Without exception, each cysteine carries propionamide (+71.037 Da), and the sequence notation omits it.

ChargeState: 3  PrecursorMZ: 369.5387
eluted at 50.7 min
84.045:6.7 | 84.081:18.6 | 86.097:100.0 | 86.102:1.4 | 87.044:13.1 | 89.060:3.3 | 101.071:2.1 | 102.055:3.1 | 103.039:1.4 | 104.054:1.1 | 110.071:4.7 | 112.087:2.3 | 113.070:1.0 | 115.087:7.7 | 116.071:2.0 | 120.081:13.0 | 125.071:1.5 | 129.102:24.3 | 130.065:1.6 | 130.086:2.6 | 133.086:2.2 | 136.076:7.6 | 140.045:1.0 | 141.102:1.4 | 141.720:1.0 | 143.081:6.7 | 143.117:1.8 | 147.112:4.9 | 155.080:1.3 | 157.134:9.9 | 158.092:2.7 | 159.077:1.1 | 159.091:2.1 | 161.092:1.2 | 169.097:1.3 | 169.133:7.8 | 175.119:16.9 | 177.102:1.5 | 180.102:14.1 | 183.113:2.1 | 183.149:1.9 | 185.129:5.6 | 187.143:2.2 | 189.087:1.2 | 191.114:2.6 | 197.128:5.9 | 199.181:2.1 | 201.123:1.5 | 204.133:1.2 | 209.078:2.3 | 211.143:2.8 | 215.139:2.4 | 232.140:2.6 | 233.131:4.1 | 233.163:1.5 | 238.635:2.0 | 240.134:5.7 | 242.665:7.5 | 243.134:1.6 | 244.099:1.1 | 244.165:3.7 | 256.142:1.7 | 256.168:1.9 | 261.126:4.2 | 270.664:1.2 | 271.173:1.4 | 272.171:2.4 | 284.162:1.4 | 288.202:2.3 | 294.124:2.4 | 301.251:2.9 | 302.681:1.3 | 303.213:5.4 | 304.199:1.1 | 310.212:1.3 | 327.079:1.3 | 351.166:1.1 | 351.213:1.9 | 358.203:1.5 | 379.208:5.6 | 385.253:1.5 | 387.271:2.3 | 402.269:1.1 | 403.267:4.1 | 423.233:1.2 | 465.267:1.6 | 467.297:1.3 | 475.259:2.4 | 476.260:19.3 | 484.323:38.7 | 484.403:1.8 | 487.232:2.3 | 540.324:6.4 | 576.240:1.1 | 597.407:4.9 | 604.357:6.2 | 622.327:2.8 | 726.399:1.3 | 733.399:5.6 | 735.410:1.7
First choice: LM[Oxidation]IEKPFGR (0.99)
Modifications: oxidation on M2; Chemical formula: C50H83N13O13S; Bonds covered: 7 of 8; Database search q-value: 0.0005; Order not shown by the fragments: L1-M2
Fragment annotation: 84.045 -> immonium E-H2O, 84.081 -> immonium K-NH3, 86.097 -> immonium L/I, 102.055 -> immonium E, 104.054 -> immonium M, 112.087 -> immonium R-NH3, 120.081 -> immonium F, 158.092 -> y1-NH3, 175.119 -> y1, 197.128 -> b2-CH4SO, 232.140 -> y2, 233.131 -> a2, 238.635 -> y4 2+, 261.126 -> b2, 302.681 -> y5 2+, 310.212 -> b3-CH4SO, 379.208 -> y3, 476.260 -> y4, 604.357 -> y5, 733.399 -> y6

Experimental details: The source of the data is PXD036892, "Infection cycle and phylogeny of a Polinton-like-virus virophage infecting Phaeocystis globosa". Experimental condition: method: Q Exactive HF. The digest was prepared with trypsin. The experiment used HCD for fragmentation.